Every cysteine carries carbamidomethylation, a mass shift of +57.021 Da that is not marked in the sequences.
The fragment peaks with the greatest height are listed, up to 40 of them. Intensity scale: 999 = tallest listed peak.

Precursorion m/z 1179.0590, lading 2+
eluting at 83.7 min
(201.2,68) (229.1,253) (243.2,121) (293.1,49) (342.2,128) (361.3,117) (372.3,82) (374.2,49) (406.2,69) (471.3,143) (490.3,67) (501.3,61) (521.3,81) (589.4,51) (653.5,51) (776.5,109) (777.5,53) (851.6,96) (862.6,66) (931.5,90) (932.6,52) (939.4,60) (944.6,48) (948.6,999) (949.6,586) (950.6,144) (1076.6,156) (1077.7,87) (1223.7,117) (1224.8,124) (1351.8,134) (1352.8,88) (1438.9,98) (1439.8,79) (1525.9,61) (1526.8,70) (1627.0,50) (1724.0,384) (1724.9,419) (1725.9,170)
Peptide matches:
- VEIEYPTSSGAFQPPTYEWR [confident, 99%]
Chemical formula: C109H153N25O34 | Calculated monoisotopic mass: 2356.1012 Da | Precursor mass error: +1.0 ppm | Share of listed intensity explained: 78% | Backbone bonds with an ion: 15 of 19 | Protein's organism: Toxoplasma gondii | Observed mass: 2356.103 Da
Ion assignments: y2 (361.3) | y3 (490.3) | y4 (653.5) | y6 (851.6) | y7 (948.6) | y8 (1076.6) | y9 (1223.7) | y11 (1351.8) | y12 (1438.9) | y13 (1525.9) | y14 (1627.0) | y15 (1724.0) | y15^2 (862.6) | b2 (229.1) | b3 (342.2) | b4 (471.3) | y7-NH3 (931.5) | a2 (201.2) | y7-NH3 13C (932.6) | y7 13C (949.6) | y8 13C (1077.7) | y11 13C (1352.8) | y12 13C (1439.8) | y13 13C (1526.8) | y15 13C (1724.9)

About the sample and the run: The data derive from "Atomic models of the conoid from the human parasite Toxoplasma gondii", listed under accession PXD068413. Organism(s): Toxoplasma gondii. The proteins underwent trypsin digestion. Mass spectrometer used: Orbitrap Eclipse. The fragment scans are low resolution (about ±0.5 m/z).